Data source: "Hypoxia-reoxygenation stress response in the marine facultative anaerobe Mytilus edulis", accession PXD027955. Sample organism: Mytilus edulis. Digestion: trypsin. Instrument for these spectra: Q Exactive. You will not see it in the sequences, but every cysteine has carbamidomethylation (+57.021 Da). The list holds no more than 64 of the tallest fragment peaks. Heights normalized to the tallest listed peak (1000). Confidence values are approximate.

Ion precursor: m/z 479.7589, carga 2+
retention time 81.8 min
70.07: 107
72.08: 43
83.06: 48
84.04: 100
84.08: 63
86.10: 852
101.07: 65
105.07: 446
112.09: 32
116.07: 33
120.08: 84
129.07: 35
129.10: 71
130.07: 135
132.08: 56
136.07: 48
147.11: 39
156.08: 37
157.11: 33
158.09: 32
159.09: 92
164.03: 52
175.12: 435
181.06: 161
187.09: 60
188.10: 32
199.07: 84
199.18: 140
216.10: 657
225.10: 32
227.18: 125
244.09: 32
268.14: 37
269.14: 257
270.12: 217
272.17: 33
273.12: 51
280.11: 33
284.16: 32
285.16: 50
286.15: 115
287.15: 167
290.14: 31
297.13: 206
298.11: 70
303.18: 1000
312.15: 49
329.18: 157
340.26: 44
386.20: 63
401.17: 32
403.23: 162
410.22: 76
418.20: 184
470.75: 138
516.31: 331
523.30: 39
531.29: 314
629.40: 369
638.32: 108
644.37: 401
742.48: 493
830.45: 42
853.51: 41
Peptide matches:
- QWLLDQR: 99%
Modified residues: none; Theoretical neutral mass: 957.5032 Da; Precursor mass error: +0.0 ppm; Protein: NDUFB6 (MEDL_17043, A0A8S3R5L2); Organism: Mytilus edulis; Order taken from the database: none
Identified fragments:
y(1)+	175.12
y(2)+	303.18
y(3)+	418.20
y(4)+	531.29
y(5)+	644.37
y(6)+	830.45
y(1)-H2O+	157.11
y(1)-NH3+	158.09
y(2)-H2O+	285.16
y(2)-NH3+	286.15
y(3)-NH3+	401.17
b(2)-H2O+	297.13
b(2)-NH3+	298.11
b(3)-H2O+	410.22
b(4)-H2O+	523.30
b(5)-H2O+	638.32
a(1)+	101.07
a(2)+	287.15
precursor-H2O++	470.75
internal-LL-CO	199.18
internal-LL	227.18
internal-DQ	244.09
imm(Q-NH3)	84.04
imm(L/I)	86.10
imm(R-NH3)	112.09
imm(W)	159.09
Apparently also in the isolation window: SQLLILDR, 2+, precursor 479.29. Ions: b(2)+ 216.10, y(2)+ 290.14, b(3)+ 329.18, y(3)+ 403.23, y(4)+ 516.31, y(5)+ 629.40, y(6)+ 742.48